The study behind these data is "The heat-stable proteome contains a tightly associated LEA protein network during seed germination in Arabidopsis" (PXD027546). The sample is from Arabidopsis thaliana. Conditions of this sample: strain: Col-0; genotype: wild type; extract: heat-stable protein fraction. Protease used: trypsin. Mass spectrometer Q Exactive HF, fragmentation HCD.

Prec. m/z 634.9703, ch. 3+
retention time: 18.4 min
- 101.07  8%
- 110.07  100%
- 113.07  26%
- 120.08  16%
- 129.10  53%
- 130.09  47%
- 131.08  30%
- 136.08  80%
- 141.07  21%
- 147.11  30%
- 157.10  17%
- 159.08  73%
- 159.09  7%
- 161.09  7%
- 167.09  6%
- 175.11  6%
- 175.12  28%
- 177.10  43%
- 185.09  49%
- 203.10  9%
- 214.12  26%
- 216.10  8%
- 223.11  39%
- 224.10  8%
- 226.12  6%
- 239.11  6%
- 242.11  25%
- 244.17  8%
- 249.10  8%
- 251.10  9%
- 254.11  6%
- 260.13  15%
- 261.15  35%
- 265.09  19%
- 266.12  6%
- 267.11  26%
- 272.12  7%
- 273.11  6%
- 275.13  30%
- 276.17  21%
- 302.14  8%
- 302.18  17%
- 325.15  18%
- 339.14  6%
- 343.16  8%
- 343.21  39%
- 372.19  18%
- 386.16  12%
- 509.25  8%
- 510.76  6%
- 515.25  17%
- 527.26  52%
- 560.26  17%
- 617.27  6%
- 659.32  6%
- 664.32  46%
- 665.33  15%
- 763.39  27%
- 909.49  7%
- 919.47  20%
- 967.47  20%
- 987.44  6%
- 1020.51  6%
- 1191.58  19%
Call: TGTTTSYGNTGVVHHENK
Match confidence: high, 99%
Other candidates: n/a
Theoretical neutral mass: 1901.8868 Da
Mass error: +1.2 ppm
Share of listed intensity explained: 67%
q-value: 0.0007
From protein: Dehydrin Xero 2 (XERO2, P42758)
Protein's organism: Arabidopsis thaliana
Order taken from the database: T1-G2, T4-Y7, G8-N9, G11-V12, H15-E16
Explained peaks:
- 110.07: imm H
- 136.08: imm Y
- 159.08: b2
- 129.10: y1-18
- 527.26: y4
- 185.09: internal TT-18
- 130.09: y1-17
- 664.32: y5
- 223.11: internal SY-28
- 261.15: y2
- 147.11: y1
- 131.08: y2^2
- 275.13: internal HH
- 763.39: y6
- 267.11: internal HE
- 242.11: b3-18
- 141.07: b2-18
- 919.47: y8
- 1191.58: y11
- 372.19: y3-18
- 157.10: internal GV
- 260.13: b3
- 203.10: internal TT
- 251.10: internal SY
- 343.16: b4-18
- 509.25: y4-18
- 216.10: internal NT
- 249.10: internal HE-18
- 510.76: y9^2
- 239.11: internal HE-28
- 1020.51: y9